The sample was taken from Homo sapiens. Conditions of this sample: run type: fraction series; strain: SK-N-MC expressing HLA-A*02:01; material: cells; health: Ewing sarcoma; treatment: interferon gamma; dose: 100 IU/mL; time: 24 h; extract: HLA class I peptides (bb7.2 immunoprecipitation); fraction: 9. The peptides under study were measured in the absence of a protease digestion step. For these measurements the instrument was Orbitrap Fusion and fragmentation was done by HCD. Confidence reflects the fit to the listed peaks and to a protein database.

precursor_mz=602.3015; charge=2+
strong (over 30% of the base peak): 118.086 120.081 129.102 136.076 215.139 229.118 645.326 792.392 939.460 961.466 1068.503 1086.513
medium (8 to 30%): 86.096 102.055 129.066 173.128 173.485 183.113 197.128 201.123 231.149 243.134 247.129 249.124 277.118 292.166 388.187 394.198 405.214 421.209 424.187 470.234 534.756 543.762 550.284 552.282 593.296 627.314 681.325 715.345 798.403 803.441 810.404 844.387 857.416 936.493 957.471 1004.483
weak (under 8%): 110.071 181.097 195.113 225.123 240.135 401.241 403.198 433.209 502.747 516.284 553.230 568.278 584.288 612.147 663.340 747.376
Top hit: EIYKEFFEV 99%
Modified residues: none
Monoisotopic mass: 1202.5859 Da
Cleavages seen: 6 of 8
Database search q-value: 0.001
Order not fixed by the main ion series: E1-I2, K4-E5
Assigned peaks:
118.086: y1
247.129: y2
394.198: y3
798.403: y6
961.466: y7
243.134: b2
663.340: b5
810.404: b6
957.471: b7
1086.513: b8
543.762: b8^2+
229.118: y2-H2O
225.123: b2-H2O
388.187: b3-H2O
516.284: b4-H2O
645.326: b5-H2O
792.392: b6-H2O
939.460: b7-H2O
470.234: b7-H2O^2+
1068.503: b8-H2O
534.756: b8-H2O^2+
102.055: a1
215.139: a2
593.296: precursor-H2O^2+
249.124: int EF-CO
277.118: int EF
292.166: int YK
403.198: int YKE-H2O
405.214: int KEF
421.209: int YKE
424.187: int EFF
552.282: int KEFF
553.230: int EFFE
568.278: int YKEF
86.096: imm(L/I)
120.081: imm(F)
136.076: imm(Y)